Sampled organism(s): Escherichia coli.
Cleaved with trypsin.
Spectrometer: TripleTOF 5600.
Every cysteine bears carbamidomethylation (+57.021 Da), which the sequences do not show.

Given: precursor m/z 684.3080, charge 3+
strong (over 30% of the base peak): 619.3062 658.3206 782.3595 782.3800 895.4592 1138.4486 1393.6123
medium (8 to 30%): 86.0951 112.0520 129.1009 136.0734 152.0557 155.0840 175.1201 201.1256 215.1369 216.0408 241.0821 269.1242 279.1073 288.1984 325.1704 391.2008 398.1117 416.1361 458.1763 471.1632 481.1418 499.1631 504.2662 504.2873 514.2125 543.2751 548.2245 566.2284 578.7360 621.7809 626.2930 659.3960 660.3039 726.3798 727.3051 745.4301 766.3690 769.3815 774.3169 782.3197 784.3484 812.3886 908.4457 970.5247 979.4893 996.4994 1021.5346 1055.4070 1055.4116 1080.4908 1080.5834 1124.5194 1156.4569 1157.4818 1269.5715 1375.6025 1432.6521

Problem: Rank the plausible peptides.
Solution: LKDGEDPGY[Phospho]TLYDLSER, probability 99%

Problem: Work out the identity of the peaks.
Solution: y1 (175.1201); y3 (391.2008); y4 (504.2873); y5 (619.3062); y6 (782.3595); y7 (895.4592); y8 (996.4994); y11 (1393.6123); b5 (543.2751); b8 (812.3886); b9 (1055.4070); b10 (1156.4569); b10^2 (578.7360); b13^2 (774.3169); y8-NH3 (979.4893); y11-H2O (1375.6025); b10-H2O (1138.4486); internal PG (155.0840); internal LS (201.1256); internal PGY[Phospho] (398.1117); internal PGY[Phospho]T (499.1631); imm L/I (86.0951); imm Y (136.0734); imm Y(ph) (216.0408)

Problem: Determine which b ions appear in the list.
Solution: b5, b8, b9, b10 and b13.